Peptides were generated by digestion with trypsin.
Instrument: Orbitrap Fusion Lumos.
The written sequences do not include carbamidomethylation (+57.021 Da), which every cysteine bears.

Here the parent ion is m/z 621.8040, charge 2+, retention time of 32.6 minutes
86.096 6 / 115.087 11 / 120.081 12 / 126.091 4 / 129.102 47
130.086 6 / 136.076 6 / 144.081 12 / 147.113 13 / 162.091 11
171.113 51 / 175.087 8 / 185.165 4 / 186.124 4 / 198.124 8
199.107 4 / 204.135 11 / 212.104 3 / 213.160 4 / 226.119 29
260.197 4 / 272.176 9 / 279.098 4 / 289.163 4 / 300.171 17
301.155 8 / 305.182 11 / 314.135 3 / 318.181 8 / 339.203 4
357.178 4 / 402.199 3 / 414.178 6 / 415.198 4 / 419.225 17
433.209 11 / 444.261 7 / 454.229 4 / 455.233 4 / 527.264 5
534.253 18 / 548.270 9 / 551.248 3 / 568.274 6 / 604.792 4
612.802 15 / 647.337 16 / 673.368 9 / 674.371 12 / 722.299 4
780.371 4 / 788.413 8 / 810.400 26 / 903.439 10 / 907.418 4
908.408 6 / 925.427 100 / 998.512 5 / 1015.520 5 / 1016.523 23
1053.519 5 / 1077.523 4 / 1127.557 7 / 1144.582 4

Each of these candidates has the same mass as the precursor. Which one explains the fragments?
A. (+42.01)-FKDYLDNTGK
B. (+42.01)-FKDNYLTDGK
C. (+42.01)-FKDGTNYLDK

A

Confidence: 0.85
Annotated peaks:
86.096: imm(L/I)
120.081: imm(F)
129.102: y1-H2O
130.086: y1-NH3
136.076: imm(Y)
147.113: y1
162.091: a1
186.124: y2-H2O
204.135: y2
279.098: internal DY
300.171: b2-H2O
301.155: b2-NH3
305.182: y3
318.181: b2
402.199: y4-NH3
415.198: b3-H2O
419.225: y4
433.209: b3
527.264: y9^2+
534.253: y5
612.802: prec-H2O^2+
647.337: y6
810.400: y7
907.418: y8-H2O
908.408: y8-NH3
925.427: y8
1053.519: y9